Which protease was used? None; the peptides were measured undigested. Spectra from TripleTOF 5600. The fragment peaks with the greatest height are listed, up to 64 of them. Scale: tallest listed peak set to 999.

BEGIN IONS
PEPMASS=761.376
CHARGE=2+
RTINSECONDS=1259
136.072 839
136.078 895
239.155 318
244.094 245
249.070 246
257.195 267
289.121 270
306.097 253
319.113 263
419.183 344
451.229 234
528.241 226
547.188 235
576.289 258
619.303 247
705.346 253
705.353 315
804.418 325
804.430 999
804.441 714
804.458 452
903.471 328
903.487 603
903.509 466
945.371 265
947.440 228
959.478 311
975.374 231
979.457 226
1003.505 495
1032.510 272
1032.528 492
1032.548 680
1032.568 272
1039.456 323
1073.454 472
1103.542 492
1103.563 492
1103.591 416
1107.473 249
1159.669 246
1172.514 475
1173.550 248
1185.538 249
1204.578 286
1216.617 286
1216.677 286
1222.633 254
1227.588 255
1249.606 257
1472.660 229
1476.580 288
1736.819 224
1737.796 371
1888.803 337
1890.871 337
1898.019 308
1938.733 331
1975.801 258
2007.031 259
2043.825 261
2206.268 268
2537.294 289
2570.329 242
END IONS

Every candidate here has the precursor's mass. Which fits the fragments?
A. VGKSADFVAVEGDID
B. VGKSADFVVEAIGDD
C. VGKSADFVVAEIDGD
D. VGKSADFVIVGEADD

Answer: B, VGKSADFVVEAIGDD.

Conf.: confident, 99%
Peak annotations: 249.070 y2, 257.195 a3, 306.097 y3, 419.183 y4, 705.353 b7, 804.430 b8, 903.487 b9, 1032.528 b10, 1103.563 b11, 1216.677 b12